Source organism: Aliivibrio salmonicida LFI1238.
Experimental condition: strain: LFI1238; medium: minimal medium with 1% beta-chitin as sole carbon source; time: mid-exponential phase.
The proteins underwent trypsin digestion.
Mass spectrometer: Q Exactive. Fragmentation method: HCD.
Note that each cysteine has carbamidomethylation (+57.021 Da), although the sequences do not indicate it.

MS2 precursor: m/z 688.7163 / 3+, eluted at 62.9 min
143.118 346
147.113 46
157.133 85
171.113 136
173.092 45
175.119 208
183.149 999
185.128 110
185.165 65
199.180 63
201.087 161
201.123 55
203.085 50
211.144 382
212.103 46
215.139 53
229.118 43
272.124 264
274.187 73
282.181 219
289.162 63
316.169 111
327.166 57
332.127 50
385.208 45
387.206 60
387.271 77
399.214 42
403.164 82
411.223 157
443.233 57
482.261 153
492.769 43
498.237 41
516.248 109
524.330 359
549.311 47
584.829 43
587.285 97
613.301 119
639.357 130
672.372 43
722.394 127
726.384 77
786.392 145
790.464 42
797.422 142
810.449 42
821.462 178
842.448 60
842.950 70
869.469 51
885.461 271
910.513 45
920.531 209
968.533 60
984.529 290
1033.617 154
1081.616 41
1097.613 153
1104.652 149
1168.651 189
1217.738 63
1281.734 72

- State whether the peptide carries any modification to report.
  Yes. To report: oxidation on M14.

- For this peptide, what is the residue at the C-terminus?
  Arginine (R).

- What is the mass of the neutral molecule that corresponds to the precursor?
  2063.127 Da; that is (m/z − 1.00728) times 3.

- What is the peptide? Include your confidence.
  1. AVPIAEAMLAIVVM(ox)DHLVR [0.99]

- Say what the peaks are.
  a2 143.118, b2 171.113, y1 175.119, internal AEA 272.124, y2 274.187, internal PIA 282.181, internal AML 316.169, internal EAM 332.127, internal IAEA 385.208, internal AMLA 387.206, y3 387.271, internal AEAM 403.164, internal PIAE 411.223, y7++ 443.233, internal PIAEA 482.261, y8++ 492.769, y4 524.330, y9++ 549.311, y10++ 584.829, internal PIAEAM 613.301, y5 639.357, y6-CH4SO 722.394, y6 786.392, y15-CH4SO++ 810.449, y7-CH4SO 821.462, y15++ 842.448, y15++ 13C 842.950, y7 885.461, y8-CH4SO 920.531, y8 984.529, y9-CH4SO 1033.617, y9 1097.613, y10-CH4SO 1104.652, y10 1168.651, y11-CH4SO 1217.738, y11 1281.734

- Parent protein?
  Chorismate synthase (aroC, B6EII3), residues 328 to 346.

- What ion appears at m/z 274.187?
  mz=274.187; ion=y2; description=the last 2 residues (VR), charge 1+

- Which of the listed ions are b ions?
  b2.

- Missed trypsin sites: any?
  None.